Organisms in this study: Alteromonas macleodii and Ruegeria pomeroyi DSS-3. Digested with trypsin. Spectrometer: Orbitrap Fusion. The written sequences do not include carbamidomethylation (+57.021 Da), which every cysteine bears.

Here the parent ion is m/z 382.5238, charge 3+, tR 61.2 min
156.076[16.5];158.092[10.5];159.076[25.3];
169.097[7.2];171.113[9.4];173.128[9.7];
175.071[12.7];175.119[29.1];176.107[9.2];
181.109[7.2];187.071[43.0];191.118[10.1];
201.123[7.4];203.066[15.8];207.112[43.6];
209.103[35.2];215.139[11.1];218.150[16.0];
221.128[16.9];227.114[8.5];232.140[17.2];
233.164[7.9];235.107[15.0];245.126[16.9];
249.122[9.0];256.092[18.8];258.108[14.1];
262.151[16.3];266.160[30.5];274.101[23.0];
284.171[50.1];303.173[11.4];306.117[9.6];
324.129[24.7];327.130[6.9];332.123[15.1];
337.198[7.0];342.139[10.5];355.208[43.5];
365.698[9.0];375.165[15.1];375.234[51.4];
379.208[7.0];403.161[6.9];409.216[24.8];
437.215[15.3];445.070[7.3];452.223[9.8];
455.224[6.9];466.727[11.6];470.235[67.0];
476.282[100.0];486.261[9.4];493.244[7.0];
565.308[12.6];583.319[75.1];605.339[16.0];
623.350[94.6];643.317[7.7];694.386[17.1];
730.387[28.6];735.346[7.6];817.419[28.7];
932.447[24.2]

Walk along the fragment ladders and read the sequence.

The neutral mass calculated from the precursor m/z 382.5238 and charge 3+ is 1144.550 Da.

Series: y; read from: C-terminus; start: water plus a proton (19.018):
y2 284.171: +265.153 = maybe H + K; order not shown
y3 355.208: +71.037 = A
y4 470.235: +115.027 = D
y5 583.319: +113.084 = L/I
y6 730.387: +147.068 = F
y7 817.419: +87.032 = S
y8 932.447: +115.028 = D
Gap from the last y ion to MH+: 213.11 = maybe G + R, or N + V; order not shown

Sequence with mass gaps: {213.11}DSFLDA{265.153}. I and L are not distinguished.

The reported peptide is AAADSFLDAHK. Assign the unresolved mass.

AAA accounts for the 213.11 gap (calc. 213.111).
HK accounts for the 265.153 gap (calc. 265.154).
Total: 1144.551 Da calculated, 1144.550 Da from the precursor.

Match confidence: near certain
Peak annotations:
284.171 → y2
355.208 → y3
470.235 → y4
583.319 → y5
730.387 → y6
365.698 → y6^2+
817.419 → y7
409.216 → y7^2+
932.447 → y8
466.727 → y8^2+
266.160 → y2-H2O
337.198 → y3-H2O
452.223 → y4-H2O
565.308 → y5-H2O
493.244 → y9-H2O^2+
256.092 → int. ADS-H2O
258.108 → int. AAD
274.101 → int. ADS
324.129 → int. DAH
437.215 → int. LDAH
Likely co-fragmented peptide: AAFTLSR (2+), giving y1 175.119, y2 262.151, y3 375.234, y4 476.282, y5 623.350, y6 694.386